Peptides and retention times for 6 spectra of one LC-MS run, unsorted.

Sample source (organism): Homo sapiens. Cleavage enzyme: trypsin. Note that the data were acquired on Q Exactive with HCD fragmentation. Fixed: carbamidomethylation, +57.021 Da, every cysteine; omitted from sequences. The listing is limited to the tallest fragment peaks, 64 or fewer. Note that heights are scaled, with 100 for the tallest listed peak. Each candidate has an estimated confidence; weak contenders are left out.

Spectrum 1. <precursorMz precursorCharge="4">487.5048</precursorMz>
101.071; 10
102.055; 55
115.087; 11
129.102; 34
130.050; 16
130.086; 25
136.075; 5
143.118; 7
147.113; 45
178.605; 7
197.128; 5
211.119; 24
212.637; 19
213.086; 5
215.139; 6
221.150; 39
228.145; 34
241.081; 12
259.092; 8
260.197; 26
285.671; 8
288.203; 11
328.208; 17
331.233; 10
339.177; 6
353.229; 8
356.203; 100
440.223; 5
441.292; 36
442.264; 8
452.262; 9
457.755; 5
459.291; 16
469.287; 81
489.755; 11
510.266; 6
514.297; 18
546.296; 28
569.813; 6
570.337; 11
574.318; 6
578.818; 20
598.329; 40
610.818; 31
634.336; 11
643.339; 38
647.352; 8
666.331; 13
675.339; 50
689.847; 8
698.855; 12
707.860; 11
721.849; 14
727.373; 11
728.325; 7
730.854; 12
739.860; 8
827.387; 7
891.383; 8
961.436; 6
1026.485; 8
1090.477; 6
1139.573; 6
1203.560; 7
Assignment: ARQLEEELRTM[Oxidation]DQALK (almost certain)
Ions assigned: {"101.071": "immonium Q", "102.055": "immonium E", "129.102": "y1-H2O", "130.086": "y1-NH3", "147.113": "y1", "178.605": "b3++", "211.119": "b2-NH3", "228.145": "b2", "241.081": "EE-H2O internal", "259.092": "EE internal", "260.197": "y2", "328.208": "a3", "331.233": "y3", "339.177": "b3-NH3", "356.203": "b3", "441.292": "a4", "442.264": "y4-NH3", "452.262": "b4-NH3", "457.755": "y8-CH4SO++", "459.291": "y4", "469.287": "b4", "489.755": "y8++", "514.297": "y9-CH4SO++", "546.296": "y9++", "570.337": "a5", "574.318": "y5", "578.818": "y10-CH4SO++", "598.329": "b5", "610.818": "y10++", "643.339": "y11-CH4SO++", "666.331": "y11-H2O++", "675.339": "y11++", "707.860": "y12-CH4SO++", "727.373": "b6", "730.854": "y12-H2O++", "739.860": "y12++"}
Eluted at 26.9 min

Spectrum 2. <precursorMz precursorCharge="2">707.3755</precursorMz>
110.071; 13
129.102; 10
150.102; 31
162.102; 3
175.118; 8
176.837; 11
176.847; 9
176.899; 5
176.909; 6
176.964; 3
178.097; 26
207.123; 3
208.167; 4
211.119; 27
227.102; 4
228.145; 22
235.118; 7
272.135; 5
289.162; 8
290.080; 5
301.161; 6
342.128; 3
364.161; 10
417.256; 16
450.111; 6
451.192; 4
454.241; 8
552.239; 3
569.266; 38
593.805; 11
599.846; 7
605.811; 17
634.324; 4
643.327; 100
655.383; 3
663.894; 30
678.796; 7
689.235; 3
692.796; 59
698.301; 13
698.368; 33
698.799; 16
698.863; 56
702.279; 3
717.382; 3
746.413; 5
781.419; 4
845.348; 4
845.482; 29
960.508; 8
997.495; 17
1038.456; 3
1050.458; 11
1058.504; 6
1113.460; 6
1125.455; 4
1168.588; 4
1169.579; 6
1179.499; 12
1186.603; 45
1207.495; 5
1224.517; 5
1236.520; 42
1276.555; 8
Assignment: ARPEDVISEGRGK (almost certain)
Ions assigned: {"129.102": "y1-H2O", "211.119": "b2-NH3", "228.145": "b2", "342.128": "PED internal", "417.256": "y4", "454.241": "b4", "552.239": "b5-NH3", "569.266": "b5", "593.805": "y11++", "605.811": "b11++", "634.324": "b12++", "698.368": "prec-H2O++", "698.863": "prec-NH3++", "746.413": "y7", "781.419": "b7", "845.482": "y8", "960.508": "y9", "997.495": "b9", "1168.588": "y11-H2O", "1169.579": "y11-NH3", "1186.603": "y11"}
Eluted at 14.9 min

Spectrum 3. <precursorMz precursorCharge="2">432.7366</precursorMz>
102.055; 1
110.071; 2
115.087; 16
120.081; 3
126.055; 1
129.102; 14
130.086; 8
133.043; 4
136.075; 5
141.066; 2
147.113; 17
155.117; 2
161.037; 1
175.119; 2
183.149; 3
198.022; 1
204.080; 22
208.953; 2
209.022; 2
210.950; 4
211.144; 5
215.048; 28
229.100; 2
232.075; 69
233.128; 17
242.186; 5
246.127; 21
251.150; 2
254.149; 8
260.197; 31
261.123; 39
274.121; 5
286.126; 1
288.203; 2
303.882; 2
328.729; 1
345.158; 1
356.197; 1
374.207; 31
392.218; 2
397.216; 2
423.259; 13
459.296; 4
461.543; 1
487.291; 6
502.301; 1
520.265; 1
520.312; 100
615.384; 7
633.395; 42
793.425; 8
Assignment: ACIPYLK (almost certain)
Ions assigned: {"129.102": "y1-H2O", "130.086": "y1-NH3", "133.043": "immonium C(cam)", "136.075": "immonium Y", "147.113": "y1", "183.149": "IP-CO internal", "204.080": "a2", "211.144": "IP internal", "232.075": "b2", "233.128": "PY-CO internal", "242.186": "y2-H2O", "246.127": "CI-CO internal", "260.197": "y2", "261.123": "PY internal", "274.121": "CI internal", "345.158": "b3", "374.207": "IPY internal", "397.216": "y6++", "423.259": "y3", "487.291": "IPYL internal", "502.301": "y4-H2O", "520.312": "y4", "633.395": "y5", "793.425": "y6"}
Eluted at 31.6 min

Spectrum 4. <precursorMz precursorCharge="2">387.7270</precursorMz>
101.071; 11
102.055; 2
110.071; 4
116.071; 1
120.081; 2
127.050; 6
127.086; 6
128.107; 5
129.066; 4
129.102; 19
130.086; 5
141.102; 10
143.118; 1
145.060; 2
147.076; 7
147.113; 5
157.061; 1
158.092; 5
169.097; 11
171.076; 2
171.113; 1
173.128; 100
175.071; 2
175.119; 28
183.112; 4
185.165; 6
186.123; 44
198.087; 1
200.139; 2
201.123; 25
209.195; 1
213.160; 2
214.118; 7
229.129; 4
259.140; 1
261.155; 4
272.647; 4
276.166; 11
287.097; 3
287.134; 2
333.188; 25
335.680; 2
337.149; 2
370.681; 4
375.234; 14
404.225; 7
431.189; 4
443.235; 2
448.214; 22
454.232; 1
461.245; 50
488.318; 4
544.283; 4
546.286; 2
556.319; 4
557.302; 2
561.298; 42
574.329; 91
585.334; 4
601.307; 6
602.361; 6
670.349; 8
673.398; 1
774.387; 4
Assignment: TVIGSAAR (almost certain)
Ions assigned: {"127.050": "GS-H2O internal", "143.118": "IG-CO internal", "145.060": "GS internal", "158.092": "y1-NH3", "171.113": "IG internal", "173.128": "a2", "175.119": "y1", "183.112": "b2-H2O", "185.165": "VI-CO internal", "201.123": "b2", "213.160": "VI internal", "229.129": "y2-NH3", "287.134": "GSAA internal", "404.225": "y4", "443.235": "y5-H2O", "461.245": "y5", "556.319": "y6-H2O", "557.302": "y6-NH3", "574.329": "y6", "673.398": "y7"}
Eluted at 10.5 min

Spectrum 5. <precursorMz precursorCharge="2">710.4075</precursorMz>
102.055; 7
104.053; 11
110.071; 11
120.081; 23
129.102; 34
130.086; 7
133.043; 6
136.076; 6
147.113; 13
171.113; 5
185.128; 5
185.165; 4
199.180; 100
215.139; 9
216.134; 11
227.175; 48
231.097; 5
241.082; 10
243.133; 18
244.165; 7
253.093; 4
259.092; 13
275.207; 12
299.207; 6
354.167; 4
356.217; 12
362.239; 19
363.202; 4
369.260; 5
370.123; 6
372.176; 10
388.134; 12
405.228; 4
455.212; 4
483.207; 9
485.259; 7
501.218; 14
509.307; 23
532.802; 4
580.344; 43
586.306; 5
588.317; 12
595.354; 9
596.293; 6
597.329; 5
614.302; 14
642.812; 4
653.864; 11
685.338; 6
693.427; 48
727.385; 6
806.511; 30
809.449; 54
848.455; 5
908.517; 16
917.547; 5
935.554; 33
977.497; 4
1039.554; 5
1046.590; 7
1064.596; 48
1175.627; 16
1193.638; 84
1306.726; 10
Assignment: LLEEEIIAFSKK (almost certain)
Ions assigned: {"102.055": "immonium E", "120.081": "immonium F", "129.102": "y1-H2O", "130.086": "y1-NH3", "147.113": "y1", "185.128": "IA internal", "199.180": "a2", "215.139": "LE-CO internal", "216.134": "SK internal", "227.175": "b2", "231.097": "EE-CO internal", "241.082": "EE-H2O internal", "243.133": "LE internal", "259.092": "EE internal", "275.207": "y2", "354.167": "LEE-H2O internal", "356.217": "b3", "362.239": "y3", "363.202": "FSK internal", "370.123": "EEE-H2O internal", "372.176": "LEE internal", "388.134": "EEE internal", "485.259": "b4", "501.218": "LEEE internal", "509.307": "y4", "532.802": "y9++", "580.344": "y5", "586.306": "a5", "588.317": "y10-H2O++", "596.293": "b5-H2O", "614.302": "b5", "653.864": "y11++", "693.427": "y6", "727.385": "b6", "806.511": "y7", "917.547": "y8-H2O", "935.554": "y8", "1046.590": "y9-H2O", "1064.596": "y9", "1175.627": "y10-H2O", "1193.638": "y10", "1306.726": "y11"}
Eluted at 47.2 min

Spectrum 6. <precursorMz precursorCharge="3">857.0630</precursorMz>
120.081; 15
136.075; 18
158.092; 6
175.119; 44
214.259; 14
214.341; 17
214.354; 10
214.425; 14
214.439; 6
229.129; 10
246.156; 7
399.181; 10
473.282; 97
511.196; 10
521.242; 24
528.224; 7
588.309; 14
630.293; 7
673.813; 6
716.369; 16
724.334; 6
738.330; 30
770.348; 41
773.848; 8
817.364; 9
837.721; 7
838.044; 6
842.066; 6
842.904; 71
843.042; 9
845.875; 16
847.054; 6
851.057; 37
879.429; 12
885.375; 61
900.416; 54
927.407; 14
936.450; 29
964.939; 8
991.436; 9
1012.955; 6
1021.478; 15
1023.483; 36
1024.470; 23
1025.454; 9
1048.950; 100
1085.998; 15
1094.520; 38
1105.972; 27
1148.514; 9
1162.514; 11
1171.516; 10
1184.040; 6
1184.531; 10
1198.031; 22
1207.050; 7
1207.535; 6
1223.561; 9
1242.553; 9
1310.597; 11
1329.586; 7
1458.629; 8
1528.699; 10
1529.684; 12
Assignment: [Gln->pyro-Glu]-QMRELEDRFASEASGYQDNIAR (almost certain)
Ions assigned: {"120.081": "immonium F", "136.075": "immonium Y", "158.092": "y1-NH3", "175.119": "y1", "229.129": "y2-NH3", "246.156": "y2", "399.181": "b3", "473.282": "y4", "511.196": "b4-NH3", "521.242": "b8++", "528.224": "b4", "588.309": "y5", "630.293": "b10++", "673.813": "b11++", "716.369": "y6", "724.334": "y19+++", "738.330": "b12++", "770.348": "b6", "773.848": "b13++", "817.364": "b14++", "842.904": "y15++", "845.875": "b15++", "851.057": "prec-H2O+++", "879.429": "y7", "885.375": "b7", "900.416": "y16++", "927.407": "b16++", "936.450": "y8", "964.939": "y17++", "991.436": "b17++", "1021.478": "y18++", "1023.483": "y9", "1048.950": "b18++", "1085.998": "y19++", "1094.520": "y10", "1105.972": "b19++", "1162.514": "b20++", "1171.516": "b9-NH3", "1198.031": "b21++", "1223.561": "y11", "1242.553": "b10-NH3", "1310.597": "y12", "1329.586": "b11-NH3", "1458.629": "b12-NH3", "1528.699": "y14"}
Eluted at 52.0 min